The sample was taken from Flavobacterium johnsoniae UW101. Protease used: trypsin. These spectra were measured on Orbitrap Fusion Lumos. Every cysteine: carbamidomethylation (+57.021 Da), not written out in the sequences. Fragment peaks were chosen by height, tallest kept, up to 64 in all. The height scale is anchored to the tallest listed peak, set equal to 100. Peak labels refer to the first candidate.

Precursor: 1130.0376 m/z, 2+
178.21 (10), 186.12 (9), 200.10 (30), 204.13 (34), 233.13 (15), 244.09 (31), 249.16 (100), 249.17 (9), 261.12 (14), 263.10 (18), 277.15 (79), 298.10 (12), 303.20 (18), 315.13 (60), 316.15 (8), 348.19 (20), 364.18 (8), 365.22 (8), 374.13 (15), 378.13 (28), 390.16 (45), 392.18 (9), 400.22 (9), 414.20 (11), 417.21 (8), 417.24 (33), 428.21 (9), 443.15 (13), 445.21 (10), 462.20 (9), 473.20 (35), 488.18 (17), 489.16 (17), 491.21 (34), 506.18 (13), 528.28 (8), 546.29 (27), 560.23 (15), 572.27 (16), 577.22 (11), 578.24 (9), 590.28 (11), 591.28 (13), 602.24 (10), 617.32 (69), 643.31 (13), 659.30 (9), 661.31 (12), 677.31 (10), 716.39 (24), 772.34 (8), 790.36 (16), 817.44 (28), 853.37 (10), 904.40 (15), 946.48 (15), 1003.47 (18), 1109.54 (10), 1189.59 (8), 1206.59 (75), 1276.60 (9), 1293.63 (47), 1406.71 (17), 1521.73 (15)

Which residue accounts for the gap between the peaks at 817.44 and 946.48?
Measured gap 129.04 versus residue mass 129.04: a match to glutamate (E).

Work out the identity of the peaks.
| m/z | ion |
|---|---|
| 204.13 | y2 +GK |
| 303.20 | y3 +V |
| 417.24 | y4 +N |
| 546.29 | y5 +E |
| 617.32 | y6 +A |
| 716.39 | y7 +V |
| 817.44 | y8 +T |
| 946.48 | y9 +E |
| 1109.54 | y10 +Y |
| 1206.59 | y11 +P |
| 1293.63 | y12 +S |
| 1406.71 | y13 +L |
| 1521.73 | y14 +D |
| 277.15 | b2 +YL |
| 348.19 | b3 +A |
| 591.28 | b5 +QD |
| 853.37 | b7 +FD |
| 186.12 | y2-H2O |
| 400.22 | y4-NH3 |
| 528.28 | y5-H2O |
| 1276.60 | y12-NH3 |
| 249.16 | a2 |
| 200.10 | internal-AQ |
| 233.13 | internal-PY-CO |
| 244.09 | internal-QD |
| 261.12 | internal-PY |
| 263.10 | internal-DF |
| 315.13 | internal-AQD |
| 316.15 | internal-DLS |
| 378.13 | internal-DFD |
| 390.16 | internal-PYE |
| 414.20 | internal-VAEN |
| 428.21 | internal-LAQD |
| 462.20 | internal-AQDF |
| 491.21 | internal-DFDL |
| 506.18 | internal-QDFD |
| 590.28 | internal-PYETV |
| 661.31 | internal-PYETVA |

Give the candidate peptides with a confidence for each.
YLAQDFDLSPYETVAENVGK
Match probability: 99%
Alternatives: none found

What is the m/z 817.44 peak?
m/z 817.44 is identified as y8, representing the last 8 residues (TVAENVGK), charge 1+.

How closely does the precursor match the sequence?
-6.0 ppm, based on a calculated m/z of 1130.0444.

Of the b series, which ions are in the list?
b2, b3, b5 and b7.

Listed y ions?
y2, y3, y4, y5, y6, y7, y8, y9, y10, y11, y12, y13 and y14.